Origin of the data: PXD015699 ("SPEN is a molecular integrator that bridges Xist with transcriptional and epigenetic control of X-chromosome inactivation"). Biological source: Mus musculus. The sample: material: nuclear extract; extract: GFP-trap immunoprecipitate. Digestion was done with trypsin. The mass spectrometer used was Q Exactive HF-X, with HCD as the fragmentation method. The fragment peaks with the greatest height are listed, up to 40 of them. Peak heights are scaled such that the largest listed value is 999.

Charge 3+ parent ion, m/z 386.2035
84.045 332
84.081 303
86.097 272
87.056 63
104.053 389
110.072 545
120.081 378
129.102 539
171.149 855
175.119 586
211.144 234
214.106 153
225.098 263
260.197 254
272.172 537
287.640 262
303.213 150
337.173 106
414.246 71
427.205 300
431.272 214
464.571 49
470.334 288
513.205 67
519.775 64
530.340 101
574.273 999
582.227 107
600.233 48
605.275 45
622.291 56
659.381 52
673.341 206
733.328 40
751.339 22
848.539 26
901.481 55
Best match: SHSSNSSPIIK
Chance of being right: 0.99
Mass error: +0.2 ppm
Backbone bonds with an ion: 5 of 10
Protein match: Telomere-associated protein RIF1 (Rif1, Q6PR54)
Order not shown by the fragments: S1-H2, S3-N5, P8-I9, I10-K11
Peak assignments:
84.08,K-NH3 immonium
86.10,L/I immonium
87.06,N immonium
110.07,H immonium
129.10,y1-H2O
225.10,b2
260.20,y2
470.33,y4
513.21,b5
582.23,b6-H2O
600.23,b6